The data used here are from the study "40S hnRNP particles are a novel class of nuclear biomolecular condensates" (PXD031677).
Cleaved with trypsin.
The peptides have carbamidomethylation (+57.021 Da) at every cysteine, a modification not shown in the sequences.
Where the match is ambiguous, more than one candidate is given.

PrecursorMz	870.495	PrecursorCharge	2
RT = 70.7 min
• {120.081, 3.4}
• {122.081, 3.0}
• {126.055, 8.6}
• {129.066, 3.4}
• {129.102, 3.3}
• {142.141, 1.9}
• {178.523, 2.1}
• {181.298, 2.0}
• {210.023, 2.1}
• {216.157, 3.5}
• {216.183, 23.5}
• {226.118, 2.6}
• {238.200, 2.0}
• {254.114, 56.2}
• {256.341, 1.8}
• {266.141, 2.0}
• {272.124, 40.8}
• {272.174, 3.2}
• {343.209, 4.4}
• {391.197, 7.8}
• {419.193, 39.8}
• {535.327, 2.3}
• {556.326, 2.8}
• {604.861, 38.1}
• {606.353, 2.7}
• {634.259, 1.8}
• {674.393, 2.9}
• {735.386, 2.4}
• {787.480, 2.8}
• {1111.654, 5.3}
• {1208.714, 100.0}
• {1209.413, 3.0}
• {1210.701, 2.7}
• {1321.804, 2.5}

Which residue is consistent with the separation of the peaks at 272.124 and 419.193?
Delta = 147.069; match: phenylalanine (F) (residue mass 147.068).

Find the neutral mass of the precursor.
The neutral mass is 1738.975 Da, from (m/z − 1.00728) × 2.

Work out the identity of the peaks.
272.174 (y2) | 343.209 (y3) | 674.393 (y6) | 787.480 (y7) | 1111.654 (y10) | 1208.714 (y11) | 604.861 (y11++) | 1321.804 (y12) | 272.124 (b2) | 419.193 (b3) | 254.114 (b2-H2O) | 391.197 (a3) | 535.327 (PPNLL internal) | 120.081 (Imm-F)

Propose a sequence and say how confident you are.
(+42.01)-TQFLPPNLLALFAPR
Conf.: 99%
Lower-ranked matches: -

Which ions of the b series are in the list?
b2 and b3.

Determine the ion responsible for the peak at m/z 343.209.
Ion y3 is the peak at m/z 343.209: the last 3 residues (APR), charge 1+.

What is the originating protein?
U1 small nuclear ribonucleoprotein 70 kDa (SNRNP70, P08621), residues 2 to 16.

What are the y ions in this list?
y2, y3, y6, y7, y10, y11 and y12.